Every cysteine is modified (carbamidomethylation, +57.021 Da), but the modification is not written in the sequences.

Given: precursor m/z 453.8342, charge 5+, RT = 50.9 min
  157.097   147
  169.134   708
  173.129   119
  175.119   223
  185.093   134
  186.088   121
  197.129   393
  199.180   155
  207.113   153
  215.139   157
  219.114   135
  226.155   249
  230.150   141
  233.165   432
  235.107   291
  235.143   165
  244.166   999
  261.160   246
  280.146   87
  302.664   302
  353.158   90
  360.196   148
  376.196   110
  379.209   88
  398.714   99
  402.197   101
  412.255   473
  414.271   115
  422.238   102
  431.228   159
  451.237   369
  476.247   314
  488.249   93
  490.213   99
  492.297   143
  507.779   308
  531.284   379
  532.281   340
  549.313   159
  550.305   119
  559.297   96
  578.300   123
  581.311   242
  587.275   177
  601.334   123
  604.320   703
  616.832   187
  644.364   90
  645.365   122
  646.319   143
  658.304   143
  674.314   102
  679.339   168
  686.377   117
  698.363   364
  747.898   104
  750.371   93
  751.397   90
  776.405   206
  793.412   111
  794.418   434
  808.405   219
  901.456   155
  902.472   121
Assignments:
mz,ion
244.166,y2 +PK
412.255,y4 +PA
549.313,y5 +H
686.377,y6 +H
901.456,y8 +SQ
451.237,y8^2+
507.779,y9^2+ +L
581.311,y10^2+ +F
616.832,y11^2+ +A
698.363,y12^2+ +Y
747.898,y13^2+ +V
531.284,y14^3+ +P
679.339,y19^3+
230.150,b2 +TK
402.197,b4 +GD
587.275,b6 +GQ
674.314,b7 +S
226.155,y2-H2O
646.319,a7
353.158,int SQH
431.228,int PVYA
476.247,int FLSQ
490.213,int SQHH
578.300,int PVYAF
First choice: TKGDGQSPVYAFLSQHHPAPK
ID confidence: confident
Modified residues: none
Calculated monoisotopic mass: 2264.1338 Da
Error: +0.4 ppm
Share of listed intensity explained: 42%
Backbone bonds with an ion: 14 of 20
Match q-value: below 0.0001
Protein match: Glutathione peroxidase (MXAN_2389, Q1D9R4)
Organism: Myxococcus xanthus
Order taken from the database: T1-K2, G3-D4, G5-Q6, S14-Q15, P18-A19, P20-K21

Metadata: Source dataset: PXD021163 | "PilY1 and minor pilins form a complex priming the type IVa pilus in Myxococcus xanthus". Organism of origin: Myxococcus xanthus DK 1622. Conditions of this sample: strain: DK1622 derivative. Enzymatic digestion was performed using trypsin. Spectra from Q Exactive.